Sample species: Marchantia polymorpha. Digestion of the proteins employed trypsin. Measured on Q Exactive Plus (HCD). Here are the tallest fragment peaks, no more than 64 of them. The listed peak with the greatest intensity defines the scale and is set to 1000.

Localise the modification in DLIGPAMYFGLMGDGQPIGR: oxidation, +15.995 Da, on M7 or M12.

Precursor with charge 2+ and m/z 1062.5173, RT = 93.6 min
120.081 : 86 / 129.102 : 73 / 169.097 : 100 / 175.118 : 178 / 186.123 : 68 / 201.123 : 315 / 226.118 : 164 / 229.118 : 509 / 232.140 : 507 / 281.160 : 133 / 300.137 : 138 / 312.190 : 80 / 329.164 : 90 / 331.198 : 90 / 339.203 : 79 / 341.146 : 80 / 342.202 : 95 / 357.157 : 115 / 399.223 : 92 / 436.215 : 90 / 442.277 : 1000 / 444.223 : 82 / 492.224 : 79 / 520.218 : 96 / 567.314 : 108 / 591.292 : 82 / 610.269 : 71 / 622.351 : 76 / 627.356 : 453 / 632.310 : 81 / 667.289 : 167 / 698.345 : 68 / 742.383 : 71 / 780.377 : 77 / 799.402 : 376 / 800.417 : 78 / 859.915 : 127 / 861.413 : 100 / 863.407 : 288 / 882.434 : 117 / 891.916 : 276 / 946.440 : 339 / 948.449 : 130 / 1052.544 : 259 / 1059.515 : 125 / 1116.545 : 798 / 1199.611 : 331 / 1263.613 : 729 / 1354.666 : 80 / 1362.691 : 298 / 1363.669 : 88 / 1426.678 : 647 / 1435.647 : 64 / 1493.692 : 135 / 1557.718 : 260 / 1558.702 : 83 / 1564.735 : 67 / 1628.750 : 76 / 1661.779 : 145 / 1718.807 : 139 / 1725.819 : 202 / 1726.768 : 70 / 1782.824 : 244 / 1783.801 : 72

M12 fits y11 at 1116.545, y12 at 1263.613 and y13 at 1426.678; the alternative, M7, fails to. The modification resides on M12; written in full, DLIGPAMYFGLM(ox)GDGQPIGR.

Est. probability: 99%
Assigned peaks:
  120.081 Imm-F
  169.097 int PA
  175.118 y1
  201.123 a2
  226.118 int QP
  229.118 b2
  232.140 y2
  300.137 int PAM
  339.203 int QPI
  342.202 b3
  357.157 int GPAM
  399.223 b4
  442.277 y4
  567.314 b6
  610.269 int PAMYF
  627.356 y6
  632.310 y12(2+)
  667.289 int PAMYFG
  742.383 y7
  799.402 y8
  859.915 y17-CH4SO(2+)
  861.413 b8
  863.407 y16(2+)
  891.916 y17(2+)
  946.440 y9
  1052.544 y11-CH4SO
  1059.515 y10
  1116.545 y11
  1199.611 y12-CH4SO
  1263.613 y12
  1426.678 y13
  1557.718 y14
  1628.750 y15
  1725.819 y16
  1782.824 y17